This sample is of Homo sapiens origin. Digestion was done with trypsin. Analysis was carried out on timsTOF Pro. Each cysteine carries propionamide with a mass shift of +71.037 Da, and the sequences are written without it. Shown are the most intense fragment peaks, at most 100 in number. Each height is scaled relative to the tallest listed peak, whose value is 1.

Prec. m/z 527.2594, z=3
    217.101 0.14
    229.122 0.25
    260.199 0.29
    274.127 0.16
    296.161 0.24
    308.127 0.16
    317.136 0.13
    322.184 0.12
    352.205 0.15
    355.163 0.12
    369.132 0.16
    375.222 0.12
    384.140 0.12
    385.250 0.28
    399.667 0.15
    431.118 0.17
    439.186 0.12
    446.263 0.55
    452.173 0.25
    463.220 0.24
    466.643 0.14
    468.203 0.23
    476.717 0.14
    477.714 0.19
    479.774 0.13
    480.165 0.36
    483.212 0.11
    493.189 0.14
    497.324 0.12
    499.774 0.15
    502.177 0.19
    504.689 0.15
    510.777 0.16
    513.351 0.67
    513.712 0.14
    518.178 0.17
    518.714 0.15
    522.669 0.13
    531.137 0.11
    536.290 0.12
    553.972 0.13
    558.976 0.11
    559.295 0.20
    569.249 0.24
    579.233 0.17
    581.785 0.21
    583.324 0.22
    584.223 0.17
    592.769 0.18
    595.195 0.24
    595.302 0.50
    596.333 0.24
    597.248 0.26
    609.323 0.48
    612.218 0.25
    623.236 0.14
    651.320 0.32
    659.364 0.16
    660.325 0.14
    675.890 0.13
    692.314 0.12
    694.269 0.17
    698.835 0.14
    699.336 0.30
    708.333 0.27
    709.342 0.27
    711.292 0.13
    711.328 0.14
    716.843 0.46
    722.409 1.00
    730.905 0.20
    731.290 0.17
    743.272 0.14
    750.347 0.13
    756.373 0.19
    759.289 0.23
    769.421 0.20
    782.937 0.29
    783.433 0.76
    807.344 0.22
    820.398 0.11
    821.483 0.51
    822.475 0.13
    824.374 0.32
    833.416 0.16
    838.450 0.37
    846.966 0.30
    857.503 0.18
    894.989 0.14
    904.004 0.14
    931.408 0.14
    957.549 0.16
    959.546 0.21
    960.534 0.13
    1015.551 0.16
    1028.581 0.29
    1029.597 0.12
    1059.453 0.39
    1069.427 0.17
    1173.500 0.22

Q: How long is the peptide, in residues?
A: 13 residues.

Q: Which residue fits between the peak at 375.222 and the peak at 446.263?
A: The gap amounts to 71.041; the matching residue is alanine (A) at residue mass 71.037.

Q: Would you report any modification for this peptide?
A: No, nothing to report.

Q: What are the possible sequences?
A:
1. FNECGHVLYADIK (99%)

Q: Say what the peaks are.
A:
260.199	y2
296.161	y5-H2O(2+)
369.132	int. CGH
375.222	y3
446.263	y4
463.220	int. LYAD
468.203	int. CGHV
477.714	b8-NH3(2+)
479.774	y8(2+)
499.774	y9-NH3(2+)
595.302	y10(2+)
609.323	y5
651.320	y11-NH3(2+)
708.333	b12-H2O(2+)
716.843	y12(2+)
722.409	y6
731.290	a6
759.289	b6
821.483	y7
1015.551	y9

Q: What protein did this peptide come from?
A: Heterogeneous nuclear ribonucleoprotein M (HNRNPM, P52272), residues 673 to 685.

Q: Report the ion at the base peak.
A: m/z 722.409 is identified as y6, representing the last 6 residues (LYADIK), charge 1+.